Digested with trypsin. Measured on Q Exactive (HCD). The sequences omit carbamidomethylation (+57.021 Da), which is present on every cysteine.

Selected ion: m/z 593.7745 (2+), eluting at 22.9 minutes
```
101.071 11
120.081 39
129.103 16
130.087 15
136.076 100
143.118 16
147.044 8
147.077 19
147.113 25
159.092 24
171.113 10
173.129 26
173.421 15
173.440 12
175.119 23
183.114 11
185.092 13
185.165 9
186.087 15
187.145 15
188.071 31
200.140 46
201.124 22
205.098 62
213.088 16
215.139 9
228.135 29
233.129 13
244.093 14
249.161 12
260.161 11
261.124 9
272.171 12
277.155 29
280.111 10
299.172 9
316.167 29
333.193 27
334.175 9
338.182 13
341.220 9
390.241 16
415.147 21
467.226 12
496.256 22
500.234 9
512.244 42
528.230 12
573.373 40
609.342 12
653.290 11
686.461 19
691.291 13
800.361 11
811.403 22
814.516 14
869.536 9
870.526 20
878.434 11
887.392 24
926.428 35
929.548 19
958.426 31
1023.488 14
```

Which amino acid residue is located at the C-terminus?
K (lysine).

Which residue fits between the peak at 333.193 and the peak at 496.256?
Between the peaks lies a gap of 163.063, matching tyrosine (Y), for which the residue mass is 163.063.

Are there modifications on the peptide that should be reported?
Negative.

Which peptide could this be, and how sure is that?
1. YPDSDIYWK, probability 99%

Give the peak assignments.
{"y1-H2O": 129.103, "y1-NH3": 130.087, "Y immonium": 136.076, "y1": 147.113, "W immonium": 159.092, "a2": 233.129, "b2": 261.124, "y2-NH3": 316.167, "y2": 333.193, "int. PDSD": 415.147, "y3": 496.256, "y8++": 512.244, "int. PDSDI": 528.230, "y4": 609.342, "b6": 691.291, "y6": 811.403, "y7": 926.428, "y8": 1023.488}

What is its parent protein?
Sucrose synthase 4 (SUS4, Q9LXL5), residues 445 to 453; number of other genes with the same peptide: 11.

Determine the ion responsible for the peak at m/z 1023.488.
Ion: y8. m/z: 1023.488. Corresponds to the last 8 residues (PDSDIYWK), charge 1+.